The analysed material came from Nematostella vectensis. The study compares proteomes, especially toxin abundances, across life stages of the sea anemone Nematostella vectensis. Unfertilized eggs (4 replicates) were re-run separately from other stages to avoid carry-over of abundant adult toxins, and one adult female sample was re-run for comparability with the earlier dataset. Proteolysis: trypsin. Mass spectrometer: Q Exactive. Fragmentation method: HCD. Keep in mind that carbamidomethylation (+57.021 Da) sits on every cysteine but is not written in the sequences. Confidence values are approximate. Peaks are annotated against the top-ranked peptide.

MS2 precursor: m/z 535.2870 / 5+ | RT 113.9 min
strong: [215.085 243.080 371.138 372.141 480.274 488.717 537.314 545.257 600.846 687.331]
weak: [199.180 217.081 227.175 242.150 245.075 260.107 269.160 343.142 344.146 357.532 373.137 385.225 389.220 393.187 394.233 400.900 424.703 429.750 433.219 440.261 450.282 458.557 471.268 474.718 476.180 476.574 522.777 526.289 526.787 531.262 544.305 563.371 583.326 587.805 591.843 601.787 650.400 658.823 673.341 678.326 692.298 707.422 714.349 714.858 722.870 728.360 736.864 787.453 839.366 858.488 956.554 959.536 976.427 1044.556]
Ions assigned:
450.28  y3
563.37  y4
650.40  y5
787.45  y6
394.23  y6^2
858.49  y7
429.75  y7^2
959.54  y8
480.27  y8^2
544.31  y9^2
600.85  y10^2
400.90  y10^3
433.22  b3
692.30  b6
839.37  b7
976.43  b8
488.72  b8^2
545.26  b9^2
658.82  b11^2
687.33  b12^2
458.56  b12^3
736.86  b13^2
385.23  y6-H2O^2
471.27  y8-H2O^2
591.84  y10-H2O^2
678.33  b12-H2O^2
728.36  b13-NH3^2
199.18  internal LI-CO
217.08  internal ES
227.18  internal LI
242.15  internal LQ
What it could be:
  RFESGDFHLINGVLQTAHSLFKR (0.99)
Elemental formula: C121H186N36O33
Precursor mass error: +0.1 ppm
Share of listed intensity explained: 50%
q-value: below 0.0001
Protein: Exportin-2 (NEMVEDRAFT_v1g185581, A7S4K7)
Protein positions: 95-117